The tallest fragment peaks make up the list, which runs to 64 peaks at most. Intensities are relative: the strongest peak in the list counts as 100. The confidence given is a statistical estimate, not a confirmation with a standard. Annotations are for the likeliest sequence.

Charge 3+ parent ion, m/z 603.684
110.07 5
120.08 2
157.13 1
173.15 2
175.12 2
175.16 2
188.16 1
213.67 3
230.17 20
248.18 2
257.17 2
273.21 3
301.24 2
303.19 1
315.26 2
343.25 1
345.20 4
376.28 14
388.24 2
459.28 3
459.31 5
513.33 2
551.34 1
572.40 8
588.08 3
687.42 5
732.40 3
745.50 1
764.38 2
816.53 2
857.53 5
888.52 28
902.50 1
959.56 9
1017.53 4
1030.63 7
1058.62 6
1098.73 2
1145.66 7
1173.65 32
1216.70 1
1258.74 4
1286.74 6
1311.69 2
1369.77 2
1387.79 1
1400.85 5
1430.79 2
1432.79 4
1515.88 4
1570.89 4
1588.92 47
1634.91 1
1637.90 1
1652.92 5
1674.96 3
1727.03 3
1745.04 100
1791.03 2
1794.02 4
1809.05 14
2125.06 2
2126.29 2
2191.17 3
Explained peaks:
- whole tag, 230.17
- b1+, 345.20
- y1+, 376.28
- a2+, 388.24
- y2-CH4SO+, 459.31
- y3-CH4SO+, 572.40
- y4-CH4SO+, 687.42
- a3+, 745.50
- y6-CH4SO+, 857.53
- b4+, 888.52
- b5+, 959.56
- a6+, 1030.63
- b6+, 1058.62
- a7+, 1145.66
- b7+, 1173.65
- a8+, 1258.74
- b8+, 1286.74
- b9-CH4SO+, 1369.77
- y9-CH4SO+, 1400.85
- prec+, 1809.05
Likeliest peptide: [TMT6plex]-DAK[TMT6plex]DAVDLM[Oxidation]K[TMT6plex], almost certain, 99%
Modifications: a TMT 6/10/11-plex tag on the N-terminus, a TMT 6/10/11-plex tag on K3, oxidation on M9 and a TMT 6/10/11-plex tag on K10 | Monoisotopic mass: 1808.0322 Da | Share of listed intensity explained: 43% | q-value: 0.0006 | Source protein: Serine hydrolase BPHL (BPHL, Q86WA6) | Residues: 117-126 | Organism: Homo sapiens | Observed mass: 1808.030 Da

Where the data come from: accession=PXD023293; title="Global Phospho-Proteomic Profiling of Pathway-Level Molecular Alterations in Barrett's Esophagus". The biological material was derived from Homo sapiens. Enzyme: trypsin. Run on Q Exactive HF-X. Multiply charged fragments may be listed at their singly charged m/z, since the data were charge-deconvoluted.